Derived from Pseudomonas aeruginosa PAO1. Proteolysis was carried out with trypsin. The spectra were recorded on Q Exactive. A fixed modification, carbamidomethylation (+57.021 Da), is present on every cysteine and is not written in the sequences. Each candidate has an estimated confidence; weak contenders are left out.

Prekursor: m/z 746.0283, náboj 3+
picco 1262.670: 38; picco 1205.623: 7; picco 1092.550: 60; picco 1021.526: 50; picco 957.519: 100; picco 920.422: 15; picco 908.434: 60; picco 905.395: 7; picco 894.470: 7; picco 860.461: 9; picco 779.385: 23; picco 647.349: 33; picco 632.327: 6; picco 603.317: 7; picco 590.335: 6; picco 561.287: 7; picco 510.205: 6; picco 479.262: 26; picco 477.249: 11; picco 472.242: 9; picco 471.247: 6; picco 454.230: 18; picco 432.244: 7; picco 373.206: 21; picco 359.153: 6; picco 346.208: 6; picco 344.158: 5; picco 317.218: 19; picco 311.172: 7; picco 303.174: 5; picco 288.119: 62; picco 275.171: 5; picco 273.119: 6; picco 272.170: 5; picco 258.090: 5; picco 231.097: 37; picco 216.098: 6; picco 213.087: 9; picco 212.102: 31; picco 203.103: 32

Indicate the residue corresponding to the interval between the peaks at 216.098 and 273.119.
The spacing comes out at 57.021. That corresponds to glycine (G), residue mass 57.021.

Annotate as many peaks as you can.
216.098 is b2+, 273.119 is b3+, 275.171 is y2+, 311.172 is VPN internal, 344.158 is b4+, 346.208 is y3+, 477.249 is y4+, 479.262 is y9++, 590.335 is y5+, 647.349 is y6+, 860.461 is y8+, 905.395 is b9+, 957.519 is y9+

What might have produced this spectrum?
TNGAFDPTTMGSVPNVGLMAQK
Probability correct: 99%

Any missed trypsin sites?
It has none.

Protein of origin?
Isocitrate dehydrogenase [NADP] (idh, Q9I0L4), residues 395 to 416.

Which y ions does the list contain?
y2, y3, y4, y5, y6, y8 and y9.

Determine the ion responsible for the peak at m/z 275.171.
The ion y2+ accounts for m/z 275.171: the last 2 residues (QK), charge 1+.